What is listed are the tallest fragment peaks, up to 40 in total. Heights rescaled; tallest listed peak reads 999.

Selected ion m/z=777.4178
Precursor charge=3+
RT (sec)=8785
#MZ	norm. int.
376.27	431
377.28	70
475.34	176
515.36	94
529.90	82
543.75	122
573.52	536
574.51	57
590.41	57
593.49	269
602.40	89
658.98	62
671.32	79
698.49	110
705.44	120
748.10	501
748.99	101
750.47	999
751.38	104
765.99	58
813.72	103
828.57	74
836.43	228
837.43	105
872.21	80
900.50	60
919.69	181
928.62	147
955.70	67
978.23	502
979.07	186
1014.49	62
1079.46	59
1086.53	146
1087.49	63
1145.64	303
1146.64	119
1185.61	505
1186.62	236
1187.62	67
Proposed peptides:
1) [+229.1629]-M[+15.9949]YVFGGWVPLVMDDVK[+229.1629]	0.99
Mods: a TMT 6/10/11-plex tag on the N-terminus, oxidation on M1 and a TMT 6/10/11-plex tag on K16
Formula: C104[13C]8H170N20[15N]2O27S2
Matched intensity: 68%
Bonds covered: 9 of 15
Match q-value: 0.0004
Protein match: Host cell factor 1 (HCFC1, P51610)
Observed mass: 2329.232 Da
Residues the ladder does not order: M1-G6, P9-L10
Assignments: y8^2 573.52; b8 1185.61; b15^2 978.23; b11^2 748.10; y1 376.27; y8 1145.64; b8^2 593.49; b8 M+1 1186.62; y5 836.43; b14-H2O^2 919.69; y2 475.34; b14^2 928.62; b7 1086.53; b7^2 543.75; y4 705.44; y8 M+1 1146.64; b10^2 698.49; y5 M+1 837.43; b12^2 813.72; b7 M+1 1087.49; b6 900.50; y3 590.41

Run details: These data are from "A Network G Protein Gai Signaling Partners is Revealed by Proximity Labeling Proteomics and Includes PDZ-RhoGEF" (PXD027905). Origin (species): Homo sapiens. Enzyme used for proteolysis: trypsin. For these measurements the instrument was Orbitrap Fusion and fragmentation was done by CID. Fragment masses are of low resolution, good to about 0.5 m/z.